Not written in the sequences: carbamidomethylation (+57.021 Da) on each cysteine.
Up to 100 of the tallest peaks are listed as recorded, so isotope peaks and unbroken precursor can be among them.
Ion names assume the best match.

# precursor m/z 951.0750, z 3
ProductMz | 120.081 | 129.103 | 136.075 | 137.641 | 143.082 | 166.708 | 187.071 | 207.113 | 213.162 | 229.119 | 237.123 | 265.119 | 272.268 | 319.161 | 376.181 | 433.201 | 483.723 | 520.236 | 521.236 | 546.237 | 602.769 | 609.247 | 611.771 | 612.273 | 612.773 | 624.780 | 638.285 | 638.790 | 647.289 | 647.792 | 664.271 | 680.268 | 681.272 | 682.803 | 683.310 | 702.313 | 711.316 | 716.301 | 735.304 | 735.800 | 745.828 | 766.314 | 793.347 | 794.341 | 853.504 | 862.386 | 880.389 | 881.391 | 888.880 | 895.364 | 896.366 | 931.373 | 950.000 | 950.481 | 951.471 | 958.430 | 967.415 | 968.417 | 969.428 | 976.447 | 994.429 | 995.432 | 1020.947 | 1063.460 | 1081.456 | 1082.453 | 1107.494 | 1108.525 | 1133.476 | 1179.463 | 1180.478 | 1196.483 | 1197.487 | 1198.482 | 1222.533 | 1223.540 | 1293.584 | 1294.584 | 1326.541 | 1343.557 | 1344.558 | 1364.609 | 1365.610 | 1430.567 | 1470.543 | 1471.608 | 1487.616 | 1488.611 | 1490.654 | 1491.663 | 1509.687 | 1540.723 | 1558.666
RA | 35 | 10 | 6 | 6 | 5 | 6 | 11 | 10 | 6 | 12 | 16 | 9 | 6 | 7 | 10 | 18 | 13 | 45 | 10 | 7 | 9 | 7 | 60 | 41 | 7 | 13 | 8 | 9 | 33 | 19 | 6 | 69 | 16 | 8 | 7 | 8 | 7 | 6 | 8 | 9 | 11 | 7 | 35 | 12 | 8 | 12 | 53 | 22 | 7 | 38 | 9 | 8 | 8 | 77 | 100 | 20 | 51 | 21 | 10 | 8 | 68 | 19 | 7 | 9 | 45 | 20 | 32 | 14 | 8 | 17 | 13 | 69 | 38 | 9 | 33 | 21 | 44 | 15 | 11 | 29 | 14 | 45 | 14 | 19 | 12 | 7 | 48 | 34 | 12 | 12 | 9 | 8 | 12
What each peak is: 680.268 is y7+, 1196.483 is y12+, 994.429 is b9+, 611.771 is b11++, 880.389 is y9+, 967.415 is y10+, 1487.616 is y15+, 520.236 is y6+, 1081.456 is y11+, 1364.609 is b13+, 1293.584 is b12+, 612.273 is b11++ 13C, 1197.487 is y12+ 13C, 895.364 is b8+, 120.081 is imm F, 793.347 is y8+, 1488.611 is y15+ 13C, 1222.533 is b11+, 647.289 is b12++, 1107.494 is b10+, 1343.557 is y13+, 881.391 is y9+ 13C, 1223.540 is b11+ 13C, 968.417 is y10+ 13C, 1082.453 is y11+ 13C, 995.432 is b9+ 13C, 647.792 is b12++ 13C, 1430.567 is y14+, 433.201 is y5+, 1179.463 is y12-NH3+, 681.272 is y7+ 13C, 237.123 is a2+, 1294.584 is b12+ 13C, 1344.558 is y13+ 13C, 1365.610 is b13+ 13C, 229.119 is internal-EV, 1558.666 is y16+, 1490.654 is b15-H2O+, 1491.663 is b15-H2O+ 13C, 862.386 is y9-H2O+, 745.828 is b15-H2O++, 187.071 is internal-DA, 1326.541 is y13-NH3+, 969.428 is y10+ 13C2, 521.236 is y6+ 13C, 129.103 is y1-H2O+, 376.181 is y4+, 896.366 is b8+ 13C, 1063.460 is y11-H2O+, 1198.482 is y12+ 13C2, 265.119 is b2+, 638.790 is b12-H2O++ 13C, 735.800 is y15-NH3++, 602.769 is b11-H2O++, 702.313 is b14-H2O++, 638.285 is b12-H2O++, 682.803 is b13++, 735.304 is y15-H2O++, 683.310 is b13++ 13C, 766.314 is b7+, 546.237 is b5+, 319.161 is y3+, 612.773 is b11++ 13C2, 711.316 is b14++, 1020.947 is b20-H2O++, 136.075 is imm Y, 143.082 is internal-AA
First choice: TYSGHGYEVLDAAGSFDNSSLCSGGGDK
How sure: very strong, 99%
Modified residues: only the fixed ones
Elemental formula: C119H175N33O47S
Monoisotopic mass: 2850.2039 Da
Mass error: -0.2 ppm
Bond coverage: 21 of 27
Source protein: WD repeat domain-containing protein 83 (WDR83, Q9BRX9)
Location: 62-89
Observed mass: 2850.203 Da
Order not fixed by the main ion series: T1-Y2, S3-H5, G6-Y7, G26-K28

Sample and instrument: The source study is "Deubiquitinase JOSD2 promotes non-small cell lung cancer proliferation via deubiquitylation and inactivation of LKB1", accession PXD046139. Derived from Homo sapiens. Sample conditions: material: cell lysate affinity pull-down. Protease: trypsin. The mass spectrometer used was Q Exactive Plus, with HCD as the fragmentation method.